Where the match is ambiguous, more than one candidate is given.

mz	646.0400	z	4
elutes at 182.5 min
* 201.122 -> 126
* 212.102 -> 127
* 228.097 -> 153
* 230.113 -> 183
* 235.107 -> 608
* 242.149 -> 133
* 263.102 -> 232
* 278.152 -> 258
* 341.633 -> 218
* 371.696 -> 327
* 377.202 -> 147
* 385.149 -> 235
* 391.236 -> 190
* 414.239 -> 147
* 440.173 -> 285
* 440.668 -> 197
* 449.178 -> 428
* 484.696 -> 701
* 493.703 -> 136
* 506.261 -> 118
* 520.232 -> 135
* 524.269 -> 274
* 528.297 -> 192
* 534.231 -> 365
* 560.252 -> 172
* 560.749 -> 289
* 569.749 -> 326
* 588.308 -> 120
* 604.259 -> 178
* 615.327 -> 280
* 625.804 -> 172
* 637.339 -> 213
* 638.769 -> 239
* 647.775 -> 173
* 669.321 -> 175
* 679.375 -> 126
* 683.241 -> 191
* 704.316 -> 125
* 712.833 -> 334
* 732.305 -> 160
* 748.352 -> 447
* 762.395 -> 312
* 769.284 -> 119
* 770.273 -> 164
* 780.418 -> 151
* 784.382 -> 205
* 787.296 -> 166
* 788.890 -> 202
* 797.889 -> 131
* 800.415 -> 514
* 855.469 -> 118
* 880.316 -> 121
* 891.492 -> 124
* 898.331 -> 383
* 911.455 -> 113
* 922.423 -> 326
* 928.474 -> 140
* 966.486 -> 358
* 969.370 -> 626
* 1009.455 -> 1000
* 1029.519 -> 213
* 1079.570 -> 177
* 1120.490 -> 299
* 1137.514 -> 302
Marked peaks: 278.152 -> y2 +MK; 391.236 -> y3 +L; 528.297 -> y4 +H; 615.327 -> y5 +S; 762.395 -> y6 +F; 922.423 -> y7 +C(cam); 1009.455 -> y8 +S; 1137.514 -> y9 +Q; 625.804 -> y10++ +L; 669.321 -> y11++ +S; 712.833 -> y12++ +S; 748.352 -> y13++ +A; 797.889 -> y14++ +V; 230.113 -> b2 +QT; 787.296 -> b7; 1120.490 -> y9-NH3; 560.252 -> y9-H2O++; 560.749 -> y9-NH3++; 704.316 -> y12-NH3++; 212.102 -> b2-H2O; 683.241 -> b6-NH3; 341.633 -> b6-H2O++; 769.284 -> b7-H2O; 770.273 -> b7-NH3; 385.149 -> b7-H2O++; 898.331 -> b8-H2O; 969.370 -> b9-H2O; 201.122 -> internal SL; 235.107 -> internal FS; 242.149 -> internal LQ
Proposed peptide: QTMSHDSQ(deam)AVASSLQSC(cam)FSHLMK (confidence 0.70) or QTMSHDSQAVASSLQSC(cam)FSHLMK as its M+1 isotope (confidence 0.25)
Source protein: Mannose-6-phosphate isomerase (MPI, P34949); Residues: 181-203; Protein's organism: Homo sapiens; Neutral mass: 2580.131 Da

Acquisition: The specimen is from Homo sapiens. Sample details: material: glioblastoma cell line cells. Fragmentation = HCD.